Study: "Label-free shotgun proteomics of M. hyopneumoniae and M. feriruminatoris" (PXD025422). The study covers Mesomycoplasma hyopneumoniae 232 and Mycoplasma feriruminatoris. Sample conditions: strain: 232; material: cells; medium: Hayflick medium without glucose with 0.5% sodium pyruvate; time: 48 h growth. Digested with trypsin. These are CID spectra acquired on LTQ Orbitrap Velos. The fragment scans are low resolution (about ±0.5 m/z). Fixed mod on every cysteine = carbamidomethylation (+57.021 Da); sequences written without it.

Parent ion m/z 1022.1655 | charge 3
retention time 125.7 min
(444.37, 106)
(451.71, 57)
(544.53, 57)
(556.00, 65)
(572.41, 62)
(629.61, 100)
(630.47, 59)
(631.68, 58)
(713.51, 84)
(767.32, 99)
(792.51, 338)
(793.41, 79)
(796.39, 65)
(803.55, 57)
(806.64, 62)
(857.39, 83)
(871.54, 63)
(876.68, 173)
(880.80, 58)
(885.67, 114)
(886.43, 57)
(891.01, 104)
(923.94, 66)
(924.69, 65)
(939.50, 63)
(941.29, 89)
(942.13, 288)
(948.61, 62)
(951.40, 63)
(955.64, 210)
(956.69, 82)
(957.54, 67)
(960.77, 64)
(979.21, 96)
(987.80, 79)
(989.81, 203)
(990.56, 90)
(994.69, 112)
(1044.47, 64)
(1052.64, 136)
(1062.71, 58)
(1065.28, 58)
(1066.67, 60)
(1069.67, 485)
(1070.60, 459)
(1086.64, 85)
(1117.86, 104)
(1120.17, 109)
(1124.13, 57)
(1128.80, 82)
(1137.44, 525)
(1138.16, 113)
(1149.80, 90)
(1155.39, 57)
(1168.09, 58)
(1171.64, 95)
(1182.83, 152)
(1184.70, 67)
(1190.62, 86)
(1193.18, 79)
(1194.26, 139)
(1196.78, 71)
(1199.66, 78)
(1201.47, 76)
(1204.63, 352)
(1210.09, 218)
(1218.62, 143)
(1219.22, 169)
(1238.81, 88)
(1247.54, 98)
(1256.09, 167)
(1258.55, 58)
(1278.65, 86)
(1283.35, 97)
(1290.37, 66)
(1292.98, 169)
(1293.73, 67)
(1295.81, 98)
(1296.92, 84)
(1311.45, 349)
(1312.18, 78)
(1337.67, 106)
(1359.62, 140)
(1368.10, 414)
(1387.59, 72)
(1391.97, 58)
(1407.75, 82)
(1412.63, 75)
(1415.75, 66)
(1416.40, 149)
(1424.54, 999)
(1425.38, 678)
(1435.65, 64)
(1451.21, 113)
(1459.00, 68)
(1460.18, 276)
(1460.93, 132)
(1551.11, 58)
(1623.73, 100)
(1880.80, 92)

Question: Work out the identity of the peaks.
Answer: 444.37 is y4, 572.41 is y5 +Q, 629.61 is y6 +G, 792.51 is y7 +Y, 955.64 is y8 +Y, 1069.67 is y9 +N, 1182.83 is y10 +L, 1295.81 is y11 +L, 1204.63 is y20^2, 1190.62 is b10, 1337.67 is b11 +F, 885.67 is b15^2, 942.13 is b16^2 +L, 1137.44 is b19^2 +LNY, 1218.62 is b20^2 +Y, 1247.54 is b21^2 +G, 1311.45 is b22^2 +Q, 1368.10 is b23^2 +L, 1460.18 is b25^2 +LA, 1052.64 is y9-NH3, 1044.47 is b9-NH3, 876.68 is b15-H2O^2, 989.81 is b17-H2O^2, 1407.75 is b12-NH3 or y12-NH3, 793.41 is y7 iso1, 956.69 is y8 iso1, 1296.92 is y11 iso1

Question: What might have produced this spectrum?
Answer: NQADLDEKFEFSSEELLNYYGQLLAK
Reliability: very strong, 99%
Close rivals: none found

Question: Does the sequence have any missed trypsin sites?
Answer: It contains 1, located after K8.